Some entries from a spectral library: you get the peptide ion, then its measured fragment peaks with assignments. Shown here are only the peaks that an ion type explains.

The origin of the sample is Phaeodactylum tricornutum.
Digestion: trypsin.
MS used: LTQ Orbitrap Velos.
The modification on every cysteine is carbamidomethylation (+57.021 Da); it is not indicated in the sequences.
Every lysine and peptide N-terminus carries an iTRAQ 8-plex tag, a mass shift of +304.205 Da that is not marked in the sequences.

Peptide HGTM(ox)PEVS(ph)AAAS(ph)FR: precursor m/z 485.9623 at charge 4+
110.071	19	imm. H
175.118	16	y1
199.105	5	int PE-28
221.638	26	b1^2+
227.101	14	int PE
231.626	9	y4-98^2+
267.146	6	y5-98^2+
300.672	15	b3^2+
316.135	9	y5^2+
322.186	18	y2
365.185	16	b4-18^2+
374.185	55	b4^2+
386.167	6	y7-98^2+
391.206	18	y3-98
442.267	12	b1
462.244	100	y4-98
489.185	8	y3
533.281	66	y5-98
536.770	9	b7^2+
560.222	5	y4
571.281	27	b8-98^2+
604.313	5	y6-98
606.798	11	b9-98^2+
631.254	10	y5
642.319	8	b10-98^2+
683.371	5	b4-64
747.369	12	b4
Estimated probability: 99%

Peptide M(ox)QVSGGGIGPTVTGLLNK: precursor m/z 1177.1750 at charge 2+
228.133	16	int GGI
238.118	26	int GPT-18
256.130	17	int GPT
305.210	64	cleaved tag
451.315	96	y1
452.244	92	b1
456.246	24	int PTVTG
516.304	100	b2-64
548.337	21	y2-17
565.358	67	y2
580.302	53	b2
615.375	67	y9-17^2+
678.444	59	y3
679.369	42	b3
702.409	44	b4-64
759.423	17	b5-64
766.410	17	b4
816.449	47	b6-64
848.540	39	y5
873.471	84	b7-64
937.469	43	b7
949.592	48	y6
986.550	86	b8-64
1043.574	32	b9-64
1050.549	52	b8
1107.573	37	b9
1241.676	18	b11-64
1303.783	25	y10
Estimated probability: 99%

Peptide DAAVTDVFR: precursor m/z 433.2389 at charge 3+
158.092	8	y1-17
173.128	3	int VT-28
175.118	36	y1
189.085	4	int TD-28
201.123	4	int VT
217.081	11	int TD
305.160	22	y2-17
305.209	12	cleaved tag
316.149	9	int VTD
322.186	18	y2
420.234	94	b1
421.255	61	y3
463.276	17	a2
491.271	100	b2
534.313	19	a3
536.281	39	y4
544.308	3	b3-18
562.308	99	b3
637.328	88	y5
661.382	7	b4
718.383	9	y6-18
736.394	22	y6
807.433	4	y7
877.443	3	b6
Estimated probability: 99%